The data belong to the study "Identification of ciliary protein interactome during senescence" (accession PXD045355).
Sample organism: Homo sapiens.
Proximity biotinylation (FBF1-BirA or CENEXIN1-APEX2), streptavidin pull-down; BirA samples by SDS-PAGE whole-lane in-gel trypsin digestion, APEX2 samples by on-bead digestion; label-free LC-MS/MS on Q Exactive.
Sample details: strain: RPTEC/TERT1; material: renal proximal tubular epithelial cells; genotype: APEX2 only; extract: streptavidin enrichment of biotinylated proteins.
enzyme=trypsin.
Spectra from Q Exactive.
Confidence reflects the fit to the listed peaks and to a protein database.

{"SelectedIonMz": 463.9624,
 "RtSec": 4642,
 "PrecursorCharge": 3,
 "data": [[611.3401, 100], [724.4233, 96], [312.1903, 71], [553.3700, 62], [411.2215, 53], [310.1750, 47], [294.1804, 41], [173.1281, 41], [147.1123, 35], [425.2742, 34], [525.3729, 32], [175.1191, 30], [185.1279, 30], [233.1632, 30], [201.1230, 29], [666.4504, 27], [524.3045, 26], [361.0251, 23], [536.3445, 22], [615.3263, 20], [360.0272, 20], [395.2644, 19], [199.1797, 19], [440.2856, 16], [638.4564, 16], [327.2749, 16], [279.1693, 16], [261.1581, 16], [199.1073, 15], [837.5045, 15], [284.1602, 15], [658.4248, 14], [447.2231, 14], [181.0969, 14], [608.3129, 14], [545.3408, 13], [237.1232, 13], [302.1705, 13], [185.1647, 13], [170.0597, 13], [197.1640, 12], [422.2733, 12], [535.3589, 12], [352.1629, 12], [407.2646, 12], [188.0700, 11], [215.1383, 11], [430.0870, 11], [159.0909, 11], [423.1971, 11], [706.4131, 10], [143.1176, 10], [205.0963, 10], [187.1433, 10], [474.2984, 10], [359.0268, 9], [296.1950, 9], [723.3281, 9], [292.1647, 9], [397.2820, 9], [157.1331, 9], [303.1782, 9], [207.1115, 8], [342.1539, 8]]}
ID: KIPTIILSITYK
Match probability: 99%
Modifications: none | Calculated mass: 1388.8643 Da | Mass error: +0.8 ppm | Bond coverage: 8 of 11 | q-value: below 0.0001 | Protein match: Ankyrin repeat and SAM domain-containing protein 1A (ANKS1A, Q92625)
Assigned peaks:
* 147.11 = y1
* 173.13 = LS-CO internal
* 181.10 = PT-H2O internal
* 187.14 = TI-CO internal
* 199.11 = PT internal
* 201.12 = LS internal
* 215.14 = TI internal
* 284.16 = SIT-H2O internal
* 292.16 = y2-H2O
* 294.18 = IPT-H2O internal
* 302.17 = SIT internal
* 310.18 = y2
* 312.19 = IPT internal
* 411.22 = y3
* 422.27 = b4-H2O
* 425.27 = b8-NH3++
* 440.29 = b4
* 524.30 = y4
* 525.37 = a5
* 535.36 = b5-H2O
* 536.34 = b5-NH3
* 553.37 = b5
* 611.34 = y5
* 638.46 = a6
* 666.45 = b6
* 706.41 = y6-H2O
* 724.42 = y6
* 837.50 = y7